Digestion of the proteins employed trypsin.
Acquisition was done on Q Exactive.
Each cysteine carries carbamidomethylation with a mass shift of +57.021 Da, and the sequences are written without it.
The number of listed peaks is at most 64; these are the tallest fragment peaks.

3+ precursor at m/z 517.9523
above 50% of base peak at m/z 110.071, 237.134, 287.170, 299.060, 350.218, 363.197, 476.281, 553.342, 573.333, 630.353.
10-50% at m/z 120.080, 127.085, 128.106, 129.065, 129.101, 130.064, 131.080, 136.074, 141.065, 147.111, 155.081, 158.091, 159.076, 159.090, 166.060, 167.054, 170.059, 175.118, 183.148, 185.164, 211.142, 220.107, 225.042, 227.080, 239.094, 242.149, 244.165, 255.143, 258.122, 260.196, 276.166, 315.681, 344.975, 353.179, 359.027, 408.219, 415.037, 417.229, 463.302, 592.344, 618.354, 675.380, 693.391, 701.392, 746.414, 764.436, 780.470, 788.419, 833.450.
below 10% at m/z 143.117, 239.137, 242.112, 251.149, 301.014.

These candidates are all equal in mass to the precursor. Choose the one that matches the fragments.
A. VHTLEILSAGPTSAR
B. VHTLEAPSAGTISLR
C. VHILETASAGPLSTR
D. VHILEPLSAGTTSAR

C fits best. Matched b and y ions stand at 3 for A, 2 for B, 15 for C and 5 for D.

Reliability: very strong, 99%
Fragment assignments:
y6: 630.353
y5: 573.333
imm(H): 110.071
y5^2: 287.170
b2: 237.134
b3: 350.218
y4: 476.281
y3: 363.197
y1: 175.118
y7: 701.392
y8: 788.419
b6: 693.391
b6-H2O: 675.380
int GP: 155.081
b5: 592.344
int PL-CO: 183.148
int GP-CO: 127.085
b8-H2O: 833.450
y6^2: 315.681
int AS: 159.076
int AS-CO: 131.080
b4: 463.302
int AS-H2O: 141.065
b7-H2O: 746.414
y1-NH3: 158.091
int AG: 129.065
y2: 276.166
int PL: 211.142
b8-H2O^2: 417.229
int HI: 251.149